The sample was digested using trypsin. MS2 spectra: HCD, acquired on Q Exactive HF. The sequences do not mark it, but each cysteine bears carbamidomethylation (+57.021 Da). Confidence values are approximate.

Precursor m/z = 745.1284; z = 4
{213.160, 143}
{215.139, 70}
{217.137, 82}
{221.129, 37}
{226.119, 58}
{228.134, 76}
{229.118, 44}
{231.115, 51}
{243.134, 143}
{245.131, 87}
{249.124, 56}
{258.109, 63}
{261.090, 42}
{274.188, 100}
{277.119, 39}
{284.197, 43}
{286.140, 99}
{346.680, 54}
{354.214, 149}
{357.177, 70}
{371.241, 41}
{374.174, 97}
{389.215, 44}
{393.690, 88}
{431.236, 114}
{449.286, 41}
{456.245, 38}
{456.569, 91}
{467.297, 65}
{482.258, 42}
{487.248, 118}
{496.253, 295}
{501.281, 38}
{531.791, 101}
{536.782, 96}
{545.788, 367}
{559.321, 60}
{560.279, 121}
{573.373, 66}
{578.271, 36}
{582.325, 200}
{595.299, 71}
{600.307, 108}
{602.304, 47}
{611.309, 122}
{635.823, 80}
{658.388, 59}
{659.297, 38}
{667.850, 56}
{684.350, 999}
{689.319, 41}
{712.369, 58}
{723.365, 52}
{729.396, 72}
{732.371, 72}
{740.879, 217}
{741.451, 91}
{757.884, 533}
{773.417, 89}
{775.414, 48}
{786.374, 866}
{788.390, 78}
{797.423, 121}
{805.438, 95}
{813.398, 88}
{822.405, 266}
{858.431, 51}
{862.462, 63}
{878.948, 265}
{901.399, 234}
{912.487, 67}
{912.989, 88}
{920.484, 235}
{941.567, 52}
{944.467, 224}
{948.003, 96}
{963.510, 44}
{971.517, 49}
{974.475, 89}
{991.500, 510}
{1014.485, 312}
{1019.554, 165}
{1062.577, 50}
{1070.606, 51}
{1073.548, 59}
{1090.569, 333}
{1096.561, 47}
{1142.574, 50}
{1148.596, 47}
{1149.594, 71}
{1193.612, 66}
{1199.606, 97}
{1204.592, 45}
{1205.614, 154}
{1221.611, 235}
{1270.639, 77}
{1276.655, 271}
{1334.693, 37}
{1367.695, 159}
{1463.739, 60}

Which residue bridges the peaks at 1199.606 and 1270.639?
The gap comes to 71.033. The residue that fits is alanine (A), residue mass 71.037.

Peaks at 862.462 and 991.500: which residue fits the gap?
Taking the difference yields 129.038, in agreement with glutamate (E), residue mass 129.043.

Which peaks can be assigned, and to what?
LE-CO internal (215.139), ML-CO internal (217.137), PAG internal (226.119), EV internal (229.118), VM internal (231.115), LE internal (243.134), ML internal (245.131), EF-CO internal (249.124), EGA internal (258.109), EF internal (277.119), GEV internal (286.140), b5++ (346.680), PAGK internal (354.214), MLE internal (374.174), y7++ (393.690), y4 (431.236), y13+++ (456.569), PAGKL internal (467.297), b8-H2O++ (487.248), b8++ (496.253), b9-H2O++ (536.782), b9++ (545.788), y5 (560.279), b4-NH3 (578.271), PAGKLD internal (582.325), b4 (595.299), y11++ (600.307), b10-H2O++ (602.304), b10++ (611.309), y12++ (635.823), b11++ (667.850), y13++ (684.350), y6 (689.319), b12-H2O++ (723.365), b12++ (732.371), y14++ (757.884), y7 (786.374), b6 (805.438), y15-H2O++ (813.398), y15++ (822.405), b7 (862.462), y16++ (878.948), y8 (901.399), y17++ (944.467), a8 (963.510), b8-NH3 (974.475), b8 (991.500), y9 (1014.485), a9 (1062.577), b9-NH3 (1073.548), b9 (1090.569), b19++ (1096.561), y10 (1142.574), a10 (1193.612), y11 (1199.606), b10-NH3 (1204.592), b10 (1221.611), y12 (1270.639), b11 (1334.693), y13 (1367.695), b12 (1463.739)

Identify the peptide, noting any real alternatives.
QFRYPIGEVMLEFPAGKLDPEEGAQR (confidence 0.99)

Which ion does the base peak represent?
The signal at m/z 684.350 is annotated y13++: the last 13 residues (PAGKLDPEEGAQR), charge 2+.

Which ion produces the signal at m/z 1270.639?
Peak m/z 1270.639 -> y12: the last 12 residues (AGKLDPEEGAQR), charge 1+.

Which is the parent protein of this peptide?
GDP-mannose pyrophosphatase (H16_A1065, Q0KCR5), residues 80 to 105.

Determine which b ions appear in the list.
b4, b5, b6, b7, b8, b9, b10, b11, b12 and b19.